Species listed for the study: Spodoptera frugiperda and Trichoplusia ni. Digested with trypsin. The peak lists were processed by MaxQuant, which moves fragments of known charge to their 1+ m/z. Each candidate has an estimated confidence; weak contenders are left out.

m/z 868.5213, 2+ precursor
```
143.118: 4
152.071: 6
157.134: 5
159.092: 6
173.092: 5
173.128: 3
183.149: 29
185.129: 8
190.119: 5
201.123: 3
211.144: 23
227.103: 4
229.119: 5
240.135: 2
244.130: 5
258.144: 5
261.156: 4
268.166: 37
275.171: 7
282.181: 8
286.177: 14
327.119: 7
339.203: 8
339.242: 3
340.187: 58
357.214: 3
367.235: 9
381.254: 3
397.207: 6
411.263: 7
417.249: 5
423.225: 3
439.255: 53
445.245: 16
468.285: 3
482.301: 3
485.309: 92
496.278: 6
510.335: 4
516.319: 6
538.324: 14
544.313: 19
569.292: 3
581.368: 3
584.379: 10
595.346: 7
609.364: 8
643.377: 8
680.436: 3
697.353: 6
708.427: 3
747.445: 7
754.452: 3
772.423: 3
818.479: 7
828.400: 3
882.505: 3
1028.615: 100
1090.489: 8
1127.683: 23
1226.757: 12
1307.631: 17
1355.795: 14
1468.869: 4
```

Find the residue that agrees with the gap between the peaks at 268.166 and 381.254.
The difference is 113.088, which corresponds to leucine or isoleucine (L/I), residue mass 113.084.

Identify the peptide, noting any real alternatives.
GIPIEVVPLAYVPIQK - 0.99

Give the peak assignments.
275.171 y2; 485.309 y4; 584.379 y5; 747.445 y6; 818.479 y7; 1028.615 y9; 1127.683 y10; 1226.757 y11; 1355.795 y12; 1468.869 y13; 268.166 b3; 381.254 b4; 609.364 b6; 708.427 b7; 258.144 y2-NH3; 468.285 y4-NH3; 143.118 a2; 581.368 a6; 680.436 a7; 157.134 internal-LA-CO; 183.149 internal-IP-CO; 185.129 internal-LA; 201.123 internal-EV-CO; 211.144 internal-IP; 229.119 internal-EV; 282.181 internal-PLA; 339.203 internal-PIQ; 340.187 internal-PIE; 439.255 internal-PIEV; 445.245 internal-PLAY; 538.324 internal-PIEVV; 544.313 internal-PLAYV

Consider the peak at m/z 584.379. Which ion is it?
m/z 584.379, ion y5, the last 5 residues (VPIQK), charge 1+.

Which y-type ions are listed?
y2, y4, y5, y6, y7, y9, y10, y11, y12 and y13.

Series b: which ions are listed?
b3, b4, b6 and b7.

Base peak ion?
m/z: 1028.615 | Ion: y9 | Description: the last 9 residues (PLAYVPIQK), charge 1+